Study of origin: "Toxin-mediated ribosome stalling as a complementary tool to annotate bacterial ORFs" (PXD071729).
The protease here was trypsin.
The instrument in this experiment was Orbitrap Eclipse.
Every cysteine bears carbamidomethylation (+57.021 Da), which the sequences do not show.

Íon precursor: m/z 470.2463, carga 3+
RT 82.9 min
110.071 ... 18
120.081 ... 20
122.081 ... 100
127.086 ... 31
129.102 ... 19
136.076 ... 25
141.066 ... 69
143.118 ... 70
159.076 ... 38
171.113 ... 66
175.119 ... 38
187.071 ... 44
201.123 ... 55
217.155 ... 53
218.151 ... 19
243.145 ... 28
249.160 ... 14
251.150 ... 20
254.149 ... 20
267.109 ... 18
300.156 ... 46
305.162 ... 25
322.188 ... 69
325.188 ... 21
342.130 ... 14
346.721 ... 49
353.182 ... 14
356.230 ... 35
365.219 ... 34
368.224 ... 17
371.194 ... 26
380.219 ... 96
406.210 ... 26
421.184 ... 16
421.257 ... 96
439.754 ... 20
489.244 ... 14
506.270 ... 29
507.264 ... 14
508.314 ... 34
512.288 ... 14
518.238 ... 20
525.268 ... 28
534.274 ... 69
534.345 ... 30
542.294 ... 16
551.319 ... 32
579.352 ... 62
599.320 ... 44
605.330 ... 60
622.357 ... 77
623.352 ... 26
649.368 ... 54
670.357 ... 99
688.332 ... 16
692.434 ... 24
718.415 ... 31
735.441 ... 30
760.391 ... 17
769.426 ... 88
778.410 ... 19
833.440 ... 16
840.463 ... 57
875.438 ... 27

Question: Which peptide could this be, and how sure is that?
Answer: GPEHLPEDLVFR
Reliability: 99%

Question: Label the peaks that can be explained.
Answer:
* 110.071 = Imm-H
* 120.081 = Imm-F
* 127.086 = a2+
* 175.119 = y1+
* 305.162 = y2-NH3+
* 322.188 = y2+
* 325.188 = y5++
* 342.130 = int PED
* 421.184 = b4+
* 421.257 = y3+
* 506.270 = a5+
* 534.274 = b5+
* 534.345 = y4+
* 649.368 = y5+
* 778.410 = y6+
Likely co-fragmented peptide: VAVASFFAK, 2+, precursor 470.27. Ions: b2+ 171.113, y2+ 218.151, y3+ 365.219, y4+ 512.288, y5+ 599.320, y6+ 670.357, y7+ 769.426, y8+ 840.463